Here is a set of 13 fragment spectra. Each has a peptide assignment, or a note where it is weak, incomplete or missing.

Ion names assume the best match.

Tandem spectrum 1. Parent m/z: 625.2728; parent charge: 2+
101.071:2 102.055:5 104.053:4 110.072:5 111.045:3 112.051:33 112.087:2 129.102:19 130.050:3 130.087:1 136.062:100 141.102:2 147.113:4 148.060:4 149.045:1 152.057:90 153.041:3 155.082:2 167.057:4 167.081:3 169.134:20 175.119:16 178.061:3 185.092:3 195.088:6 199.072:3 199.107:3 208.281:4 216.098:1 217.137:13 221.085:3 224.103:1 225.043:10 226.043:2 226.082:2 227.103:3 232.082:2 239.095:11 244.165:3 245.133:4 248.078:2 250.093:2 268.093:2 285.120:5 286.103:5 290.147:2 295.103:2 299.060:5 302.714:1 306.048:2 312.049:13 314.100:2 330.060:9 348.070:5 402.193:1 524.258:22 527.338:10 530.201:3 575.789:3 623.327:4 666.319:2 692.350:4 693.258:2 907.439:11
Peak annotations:
m/z 524.258: y4
m/z 175.119: y1
m/z 217.137: a2
m/z 907.439: y8-98
m/z 110.072: immonium H
m/z 692.350: y6-98
m/z 623.327: y5
m/z 245.133: b2
m/z 104.053: immonium M
m/z 101.071: immonium Q
m/z 290.147: y2
m/z 112.087: immonium R-17
Proposed peptide: LMSQS(ph)VPHDR (prob. 95%); LMS(ph)QSVPHDR (prob. 5%)
Positional isomers that this scan does not fully resolve.
PTMs: phosphorylation on S5
Molecular formula: C48H81N16O19PS
Mass error: -0.9 ppm
Precursor neutral mass: 1248.531 Da

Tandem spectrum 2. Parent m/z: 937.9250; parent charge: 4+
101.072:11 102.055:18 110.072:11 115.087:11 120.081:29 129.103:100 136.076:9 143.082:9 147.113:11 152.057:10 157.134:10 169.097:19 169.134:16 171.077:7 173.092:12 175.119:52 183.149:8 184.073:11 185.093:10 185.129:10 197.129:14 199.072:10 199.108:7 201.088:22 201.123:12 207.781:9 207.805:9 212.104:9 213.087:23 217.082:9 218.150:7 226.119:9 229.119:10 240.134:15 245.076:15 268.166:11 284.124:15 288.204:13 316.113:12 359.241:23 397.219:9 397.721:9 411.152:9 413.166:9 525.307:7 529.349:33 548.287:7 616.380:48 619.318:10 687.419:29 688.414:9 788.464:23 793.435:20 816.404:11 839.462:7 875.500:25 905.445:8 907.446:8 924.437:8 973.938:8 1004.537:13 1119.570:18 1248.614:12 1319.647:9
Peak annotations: none
Proposed peptide: no confident match
Precursor neutral mass: 3747.671 Da

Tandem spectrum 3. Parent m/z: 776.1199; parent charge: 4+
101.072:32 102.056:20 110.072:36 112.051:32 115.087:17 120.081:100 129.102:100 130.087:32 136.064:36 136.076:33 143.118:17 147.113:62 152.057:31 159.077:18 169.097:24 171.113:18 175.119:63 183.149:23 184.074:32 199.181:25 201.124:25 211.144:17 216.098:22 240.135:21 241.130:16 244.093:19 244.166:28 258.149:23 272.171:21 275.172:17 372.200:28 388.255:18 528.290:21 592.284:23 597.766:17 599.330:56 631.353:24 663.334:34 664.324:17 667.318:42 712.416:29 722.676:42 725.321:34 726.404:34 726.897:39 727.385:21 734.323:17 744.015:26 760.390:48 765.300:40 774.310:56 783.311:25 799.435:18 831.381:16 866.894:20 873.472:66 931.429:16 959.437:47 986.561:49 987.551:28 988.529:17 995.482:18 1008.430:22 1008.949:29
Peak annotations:
m/z 129.102: y1-18
m/z 873.472: y7
m/z 147.113: y1
m/z 774.310: b13-18(2+)
m/z 986.561: y8
m/z 760.390: y6
m/z 959.437: b18-98(2+)
m/z 667.318: b6-98
m/z 765.300: b6
m/z 130.087: y1-17
m/z 101.072: immonium Q
m/z 987.551: y8+i
m/z 372.200: b3
m/z 783.311: b13(2+)
m/z 631.353: y5
m/z 258.149: y2-17
m/z 216.098: b2
m/z 1008.430: b18(2+)
m/z 102.056: immonium E
m/z 866.894: b16-98(2+)
m/z 388.255: y3
m/z 275.172: y2
m/z 734.323: b13-98(2+)
m/z 831.381: b15-98(2+)
Proposed peptide: SQRPES(ph)PDREESSPPAQGVIIEDQLQK selected as M+1 (prob. 90%); SQRPESPDREESS(ph)PPAQGVIIEDQLQK selected as M+1 (prob. 5%)
Positional isomers that this scan does not fully resolve.
PTMs: phosphorylation on S6
Molecular formula: C126H207N38O51P
Precursor neutral mass: 3100.450 Da (M+1 peak)

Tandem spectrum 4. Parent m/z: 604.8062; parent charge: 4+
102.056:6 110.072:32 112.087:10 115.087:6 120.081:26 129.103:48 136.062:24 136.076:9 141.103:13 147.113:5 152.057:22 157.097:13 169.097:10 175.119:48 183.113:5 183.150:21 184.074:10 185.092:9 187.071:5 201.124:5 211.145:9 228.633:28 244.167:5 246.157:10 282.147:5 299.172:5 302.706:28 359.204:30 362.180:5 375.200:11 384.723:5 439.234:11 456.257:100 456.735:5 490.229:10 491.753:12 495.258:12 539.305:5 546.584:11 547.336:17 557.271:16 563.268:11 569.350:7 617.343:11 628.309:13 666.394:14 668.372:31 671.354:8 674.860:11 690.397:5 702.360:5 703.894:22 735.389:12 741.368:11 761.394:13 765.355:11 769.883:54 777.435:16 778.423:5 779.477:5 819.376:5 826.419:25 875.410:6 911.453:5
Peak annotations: none
Proposed peptide: no peptide assigned
Precursor neutral mass: 2415.196 Da

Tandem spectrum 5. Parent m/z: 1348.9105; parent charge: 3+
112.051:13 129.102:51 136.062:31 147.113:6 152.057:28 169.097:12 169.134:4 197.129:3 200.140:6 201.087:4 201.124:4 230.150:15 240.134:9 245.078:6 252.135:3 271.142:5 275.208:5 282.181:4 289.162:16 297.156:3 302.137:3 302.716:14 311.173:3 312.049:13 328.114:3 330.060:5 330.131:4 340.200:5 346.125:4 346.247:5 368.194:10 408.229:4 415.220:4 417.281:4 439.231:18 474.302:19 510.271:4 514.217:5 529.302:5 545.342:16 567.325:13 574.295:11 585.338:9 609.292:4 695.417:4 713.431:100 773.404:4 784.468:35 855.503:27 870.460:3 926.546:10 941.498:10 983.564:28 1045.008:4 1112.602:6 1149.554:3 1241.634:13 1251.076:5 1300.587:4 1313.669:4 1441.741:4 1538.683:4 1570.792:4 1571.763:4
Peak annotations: none
Proposed peptide: none found
Precursor neutral mass: 4043.710 Da

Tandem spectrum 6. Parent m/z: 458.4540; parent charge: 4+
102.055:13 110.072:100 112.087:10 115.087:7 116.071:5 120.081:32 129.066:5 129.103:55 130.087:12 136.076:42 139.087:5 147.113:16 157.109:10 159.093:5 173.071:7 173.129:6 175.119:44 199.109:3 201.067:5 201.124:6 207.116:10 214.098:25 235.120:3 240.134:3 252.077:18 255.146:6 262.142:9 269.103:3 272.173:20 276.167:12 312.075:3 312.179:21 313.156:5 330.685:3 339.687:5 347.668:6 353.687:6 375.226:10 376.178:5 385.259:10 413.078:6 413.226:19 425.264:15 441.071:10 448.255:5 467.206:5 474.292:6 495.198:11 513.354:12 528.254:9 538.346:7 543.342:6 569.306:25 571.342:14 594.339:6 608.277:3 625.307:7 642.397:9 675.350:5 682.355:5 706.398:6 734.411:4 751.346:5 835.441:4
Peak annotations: none
Proposed peptide: no reliable match
Precursor neutral mass: 1829.787 Da

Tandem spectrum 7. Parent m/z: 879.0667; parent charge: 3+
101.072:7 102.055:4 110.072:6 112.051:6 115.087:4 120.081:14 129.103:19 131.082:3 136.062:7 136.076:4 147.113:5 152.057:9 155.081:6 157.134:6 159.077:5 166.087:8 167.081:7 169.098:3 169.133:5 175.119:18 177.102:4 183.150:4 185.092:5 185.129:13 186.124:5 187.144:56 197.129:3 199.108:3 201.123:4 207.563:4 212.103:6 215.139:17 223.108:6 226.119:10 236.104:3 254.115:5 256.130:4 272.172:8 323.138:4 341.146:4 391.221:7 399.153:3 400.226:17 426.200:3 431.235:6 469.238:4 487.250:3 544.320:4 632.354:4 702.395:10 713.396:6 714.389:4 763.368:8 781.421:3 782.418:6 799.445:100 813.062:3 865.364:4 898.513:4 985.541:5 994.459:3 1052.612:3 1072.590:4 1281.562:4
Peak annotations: none
Proposed peptide: not identified
Precursor neutral mass: 2634.178 Da

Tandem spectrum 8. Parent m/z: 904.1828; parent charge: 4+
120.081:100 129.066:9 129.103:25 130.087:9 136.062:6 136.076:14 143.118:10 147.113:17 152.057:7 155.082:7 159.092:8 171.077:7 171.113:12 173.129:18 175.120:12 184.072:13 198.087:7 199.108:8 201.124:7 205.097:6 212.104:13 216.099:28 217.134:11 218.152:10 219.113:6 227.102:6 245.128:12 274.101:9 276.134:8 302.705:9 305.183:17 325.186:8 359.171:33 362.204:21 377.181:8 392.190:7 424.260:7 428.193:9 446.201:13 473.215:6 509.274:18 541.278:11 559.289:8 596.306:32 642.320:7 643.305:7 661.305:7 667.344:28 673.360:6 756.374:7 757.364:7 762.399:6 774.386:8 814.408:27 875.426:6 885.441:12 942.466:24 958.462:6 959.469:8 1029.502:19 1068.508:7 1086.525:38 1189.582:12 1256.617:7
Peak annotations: none
Proposed peptide: unknown
Precursor neutral mass: 3612.702 Da

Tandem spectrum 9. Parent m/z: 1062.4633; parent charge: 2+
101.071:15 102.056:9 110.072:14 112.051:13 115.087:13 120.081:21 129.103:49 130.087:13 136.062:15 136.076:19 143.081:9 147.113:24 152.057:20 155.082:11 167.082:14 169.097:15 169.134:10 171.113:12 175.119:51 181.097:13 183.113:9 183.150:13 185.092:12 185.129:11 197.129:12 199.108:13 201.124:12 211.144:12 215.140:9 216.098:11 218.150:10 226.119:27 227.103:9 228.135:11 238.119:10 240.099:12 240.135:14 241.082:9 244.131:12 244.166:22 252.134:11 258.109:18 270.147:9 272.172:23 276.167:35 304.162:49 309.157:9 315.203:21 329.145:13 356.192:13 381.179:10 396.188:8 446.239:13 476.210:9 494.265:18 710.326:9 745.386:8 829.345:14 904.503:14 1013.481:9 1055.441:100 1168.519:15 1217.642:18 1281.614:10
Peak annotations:
m/z 1055.441: y9
m/z 175.119: y1
m/z 304.162: y2
m/z 258.109: b3-98
m/z 1168.519: y10
m/z 829.345: y7
m/z 110.072: immonium H
m/z 329.145: b4-98
m/z 1281.614: y11
m/z 476.210: y4
m/z 1013.481: prec-98(2+)
m/z 102.056: immonium E
Proposed peptide: S(ph)STASSLELIPESHEGDER (prob. 55%); SSTAS(ph)SLELIPESHEGDER (prob. 15%); SSTASS(ph)LELIPESHEGDER (prob. 10%); SST(ph)ASSLELIPESHEGDER (prob. 10%)
Positional isomers that this scan does not fully resolve.
Precursor neutral mass: 2122.912 Da

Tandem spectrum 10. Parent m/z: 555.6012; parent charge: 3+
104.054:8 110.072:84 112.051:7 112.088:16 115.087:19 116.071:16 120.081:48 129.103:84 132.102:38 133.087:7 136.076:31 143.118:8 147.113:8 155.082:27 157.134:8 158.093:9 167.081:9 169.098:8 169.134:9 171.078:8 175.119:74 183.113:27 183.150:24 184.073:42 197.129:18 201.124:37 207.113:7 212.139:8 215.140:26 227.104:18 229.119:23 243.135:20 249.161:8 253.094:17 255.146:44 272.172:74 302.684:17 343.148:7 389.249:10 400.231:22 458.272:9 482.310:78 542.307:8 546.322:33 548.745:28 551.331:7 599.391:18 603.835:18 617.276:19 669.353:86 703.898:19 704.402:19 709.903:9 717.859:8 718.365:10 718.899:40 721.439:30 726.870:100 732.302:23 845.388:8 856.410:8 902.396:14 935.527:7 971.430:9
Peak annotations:
m/z 726.870: y13-98(2+)
m/z 669.353: y12-98(2+)
m/z 482.310: y4
m/z 175.119: y1
m/z 272.172: y2
m/z 255.146: y2-17
m/z 201.124: a2
m/z 546.322: y10-98(2+)
m/z 721.439: y7-98
m/z 229.119: b2
m/z 603.835: y11-98(2+)
m/z 112.088: immonium R-17
m/z 158.093: y1-17
m/z 845.388: b7
m/z 104.054: immonium M
m/z 551.331: y5-98
m/z 935.527: y9-98
Proposed peptide: IDMDRVDGLS(ph)PLPR selected as M+1 (prob. 99%)
PTMs: phosphorylation on S10
Molecular formula: C67H115N20O25PS
Precursor neutral mass: 1663.782 Da (M+1 peak)

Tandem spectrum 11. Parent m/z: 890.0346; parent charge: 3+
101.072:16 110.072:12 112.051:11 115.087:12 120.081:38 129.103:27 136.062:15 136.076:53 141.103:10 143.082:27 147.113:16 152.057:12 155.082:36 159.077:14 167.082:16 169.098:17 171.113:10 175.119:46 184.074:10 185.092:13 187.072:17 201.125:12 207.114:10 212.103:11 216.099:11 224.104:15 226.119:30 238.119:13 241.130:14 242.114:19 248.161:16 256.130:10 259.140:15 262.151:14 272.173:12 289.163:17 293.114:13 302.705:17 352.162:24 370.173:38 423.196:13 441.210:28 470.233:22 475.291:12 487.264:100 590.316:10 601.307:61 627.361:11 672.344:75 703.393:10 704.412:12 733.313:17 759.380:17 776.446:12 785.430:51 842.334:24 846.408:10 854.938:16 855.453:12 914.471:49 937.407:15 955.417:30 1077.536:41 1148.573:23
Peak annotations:
m/z 487.264: y4
m/z 672.344: y6
m/z 601.307: y5
m/z 136.076: immonium Y
m/z 785.430: y7
m/z 914.471: y8
m/z 175.119: y1
m/z 1077.536: y9
m/z 370.173: internal PGSQ
m/z 155.082: internal PG
m/z 226.119: internal PQ
m/z 441.210: internal PGSQA
m/z 1148.573: y10
m/z 242.114: internal PGS
m/z 187.072: b2
m/z 759.380: y14(2+)
m/z 101.072: immonium Q
m/z 224.104: internal PGS-18
m/z 159.077: a2
m/z 262.151: y2
m/z 293.114: internal YE
m/z 216.099: internal SQ
m/z 212.103: internal NP
Proposed peptide: ADS(ph)TLS(ph)DGMLPGSQAYELANPQSR (prob. 35%); ADS(ph)T(ph)LSDGMLPGSQAYELANPQSR (prob. 30%); ADST(ph)LS(ph)DGMLPGSQAYELANPQSR (prob. 20%); ADS(ph)TLSDGMLPGS(ph)QAYELANPQSR (prob. 5%)
Positional isomers that this scan does not fully resolve.
Precursor neutral mass: 2667.082 Da

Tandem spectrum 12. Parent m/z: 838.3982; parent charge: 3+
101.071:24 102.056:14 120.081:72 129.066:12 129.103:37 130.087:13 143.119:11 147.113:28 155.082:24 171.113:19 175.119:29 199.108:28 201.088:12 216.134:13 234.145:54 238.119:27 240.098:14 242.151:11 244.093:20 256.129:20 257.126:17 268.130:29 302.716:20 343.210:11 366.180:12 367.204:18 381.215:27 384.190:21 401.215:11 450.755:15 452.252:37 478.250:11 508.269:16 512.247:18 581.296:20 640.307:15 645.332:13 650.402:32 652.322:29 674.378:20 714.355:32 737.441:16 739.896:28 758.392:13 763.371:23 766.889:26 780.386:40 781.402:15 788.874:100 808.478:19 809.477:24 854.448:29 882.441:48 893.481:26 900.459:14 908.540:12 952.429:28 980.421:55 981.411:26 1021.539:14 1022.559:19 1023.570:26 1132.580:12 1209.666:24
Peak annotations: none
Proposed peptide: no confident match
Precursor neutral mass: 2512.173 Da

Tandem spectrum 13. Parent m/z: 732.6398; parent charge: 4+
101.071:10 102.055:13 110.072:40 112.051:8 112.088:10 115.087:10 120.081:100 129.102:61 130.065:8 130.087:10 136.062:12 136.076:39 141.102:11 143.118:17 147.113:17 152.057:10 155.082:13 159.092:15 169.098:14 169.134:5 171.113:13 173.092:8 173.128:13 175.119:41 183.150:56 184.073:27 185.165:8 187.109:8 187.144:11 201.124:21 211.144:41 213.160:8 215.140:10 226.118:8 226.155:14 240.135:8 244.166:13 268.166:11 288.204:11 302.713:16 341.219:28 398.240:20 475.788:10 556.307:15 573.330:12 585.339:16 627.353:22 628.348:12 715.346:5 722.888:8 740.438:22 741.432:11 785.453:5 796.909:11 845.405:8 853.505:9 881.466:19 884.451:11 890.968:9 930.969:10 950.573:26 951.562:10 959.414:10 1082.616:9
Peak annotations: none
Proposed peptide: no confident match
Precursor neutral mass: 2926.530 Da

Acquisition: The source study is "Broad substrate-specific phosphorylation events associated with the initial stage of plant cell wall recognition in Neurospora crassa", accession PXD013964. The sample is from Neurospora crassa. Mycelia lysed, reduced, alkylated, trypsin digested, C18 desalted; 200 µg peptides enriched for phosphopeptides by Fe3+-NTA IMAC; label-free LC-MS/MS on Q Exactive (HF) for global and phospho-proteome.